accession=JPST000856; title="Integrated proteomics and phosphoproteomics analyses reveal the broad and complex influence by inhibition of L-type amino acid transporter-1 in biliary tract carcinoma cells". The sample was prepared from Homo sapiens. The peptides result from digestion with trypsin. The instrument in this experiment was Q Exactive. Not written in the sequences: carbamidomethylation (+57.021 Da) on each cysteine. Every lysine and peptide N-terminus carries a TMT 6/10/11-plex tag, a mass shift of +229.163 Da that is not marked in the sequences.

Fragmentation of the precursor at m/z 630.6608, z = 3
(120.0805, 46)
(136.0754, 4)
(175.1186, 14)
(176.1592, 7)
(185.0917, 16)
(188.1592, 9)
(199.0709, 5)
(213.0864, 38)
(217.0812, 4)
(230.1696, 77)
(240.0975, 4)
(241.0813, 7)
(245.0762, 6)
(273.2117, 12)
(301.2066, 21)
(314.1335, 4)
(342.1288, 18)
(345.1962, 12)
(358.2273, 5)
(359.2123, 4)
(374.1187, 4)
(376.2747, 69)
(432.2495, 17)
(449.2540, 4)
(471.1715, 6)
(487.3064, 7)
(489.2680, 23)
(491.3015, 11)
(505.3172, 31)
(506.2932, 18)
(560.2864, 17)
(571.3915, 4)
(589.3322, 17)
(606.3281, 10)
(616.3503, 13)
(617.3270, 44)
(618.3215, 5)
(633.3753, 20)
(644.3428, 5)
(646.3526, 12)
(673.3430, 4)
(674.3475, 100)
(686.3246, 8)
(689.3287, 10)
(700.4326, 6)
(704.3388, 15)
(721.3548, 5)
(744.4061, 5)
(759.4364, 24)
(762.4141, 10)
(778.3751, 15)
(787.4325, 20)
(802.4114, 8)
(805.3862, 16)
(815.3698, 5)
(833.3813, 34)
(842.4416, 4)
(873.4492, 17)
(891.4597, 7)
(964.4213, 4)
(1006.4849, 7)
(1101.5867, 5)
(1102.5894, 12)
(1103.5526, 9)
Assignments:
PD-CO internal: 185.0917
PD internal: 213.0864
DE-CO internal: 217.0812
tag ion: 230.1696
DE internal: 245.0762
a1: 273.2117
b1: 301.2066
PDE internal: 342.1288
DEE internal: 374.1187
y1: 376.2747
b2: 432.2495
PDEE internal: 471.1715
y2-H2O: 487.3064
b3: 489.2680
y2: 505.3172
a4: 589.3322
y3-NH3: 616.3503
b4: 617.3270
y3: 633.3753
a5: 646.3526
b5: 674.3475
y11-NH3^2+: 721.3548
y4-H2O: 744.4061
a6: 759.4364
y4: 762.4141
b6: 787.4325
y5-H2O: 873.4492
y5: 891.4597
y6: 1006.4849
Sequences that fit:
- AMGQGLPDEEQEK (firm)
PTMs: only the fixed ones; Error: -0.0 ppm; Backbone bonds with an ion: 12 of 12; Stretches of unproven order: none